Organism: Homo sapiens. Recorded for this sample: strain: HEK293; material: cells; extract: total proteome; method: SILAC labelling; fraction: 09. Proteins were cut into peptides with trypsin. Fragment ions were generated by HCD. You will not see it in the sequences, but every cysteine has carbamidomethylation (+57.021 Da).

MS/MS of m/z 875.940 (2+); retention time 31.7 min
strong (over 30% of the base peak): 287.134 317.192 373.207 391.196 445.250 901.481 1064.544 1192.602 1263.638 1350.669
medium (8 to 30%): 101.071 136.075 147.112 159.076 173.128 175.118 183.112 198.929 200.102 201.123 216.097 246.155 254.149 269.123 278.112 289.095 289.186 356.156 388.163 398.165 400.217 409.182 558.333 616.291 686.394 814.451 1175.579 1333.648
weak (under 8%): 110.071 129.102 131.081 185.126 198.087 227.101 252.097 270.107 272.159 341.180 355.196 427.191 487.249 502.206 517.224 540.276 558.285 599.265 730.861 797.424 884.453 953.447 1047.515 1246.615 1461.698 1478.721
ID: LSAQSAQYSQQLQAAR as its M+1 isotope, probability 0.90
PTMs: none
Organism: Homo sapiens
Precursor neutral mass: 1749.865 Da (M+1 peak)
Residues whose order the peaks leave open: L1-S2
Fragment annotation: [(101.071, "immonium Q"), (131.081, "internal SA-28"), (136.075, "immonium Y"), (159.076, "internal SA"), (173.128, "a2"), (175.118, "y1"), (183.112, "b2-18"), (198.087, "internal QS-18"), (200.102, "internal AQ"), (201.123, "b2"), (216.097, "internal QS"), (246.155, "y2"), (254.149, "b3-18"), (269.123, "internal SAQ-18"), (272.159, "b3"), (287.134, "internal SAQ"), (317.192, "y3"), (400.217, "b4"), (445.250, "y4"), (487.249, "b5"), (540.276, "b6-18"), (558.285, "b6"), (558.333, "y5"), (686.394, "y6"), (730.861, "y13-18^2+"), (797.424, "y7-17"), (814.451, "y7"), (884.453, "y8-17"), (901.481, "y8"), (1047.515, "y9-17"), (1064.544, "y9"), (1175.579, "y10-17"), (1192.602, "y10"), (1246.615, "y11-17"), (1263.638, "y11"), (1333.648, "y12-17"), (1350.669, "y12"), (1461.698, "y13-17"), (1478.721, "y13")]